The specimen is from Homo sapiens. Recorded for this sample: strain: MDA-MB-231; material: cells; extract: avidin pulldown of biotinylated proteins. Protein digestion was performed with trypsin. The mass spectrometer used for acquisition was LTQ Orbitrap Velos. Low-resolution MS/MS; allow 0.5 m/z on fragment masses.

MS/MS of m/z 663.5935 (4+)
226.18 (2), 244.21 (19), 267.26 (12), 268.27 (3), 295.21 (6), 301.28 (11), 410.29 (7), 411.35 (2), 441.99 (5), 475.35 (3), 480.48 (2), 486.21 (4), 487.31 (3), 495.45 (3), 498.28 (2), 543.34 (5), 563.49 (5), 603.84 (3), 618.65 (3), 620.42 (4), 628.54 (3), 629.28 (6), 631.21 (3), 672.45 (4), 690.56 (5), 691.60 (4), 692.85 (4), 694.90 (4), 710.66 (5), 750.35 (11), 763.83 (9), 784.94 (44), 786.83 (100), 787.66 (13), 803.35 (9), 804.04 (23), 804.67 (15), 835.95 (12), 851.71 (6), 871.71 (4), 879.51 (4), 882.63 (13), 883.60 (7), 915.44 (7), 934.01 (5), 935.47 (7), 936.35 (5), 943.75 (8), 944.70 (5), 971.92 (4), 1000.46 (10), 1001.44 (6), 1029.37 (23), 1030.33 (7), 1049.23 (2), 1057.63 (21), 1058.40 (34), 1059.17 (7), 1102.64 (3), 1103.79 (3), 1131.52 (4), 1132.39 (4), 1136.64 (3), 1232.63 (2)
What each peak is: 244.21 (y2) | 672.45 (y6) | 915.44 (y8) | 871.71 (y15++) | 935.47 (y16++) | 786.83 (y20+++) | 295.21 (b2) | 410.29 (b3) | 1136.64 (b9) | 690.56 (b11++) | 763.83 (b12++) | 226.18 (y2-H2O) | 267.26 (a2) | 803.35 (b13-H2O++ or b20+++) | 411.35 (b3 isotope)
Likeliest peptide: FFDLQMQLLDKFPIE(+57.02)GGQKDPK
Confidence in the match: low, 45%
Next best: FFDLQMQLLDKFPIEGGQKD(+57.02)PK - very low, 15%; FFDLQMQLLDKFPIEGGQK(+57.02)DPK - very low, 10%
Precursor neutral mass: 2650.345 Da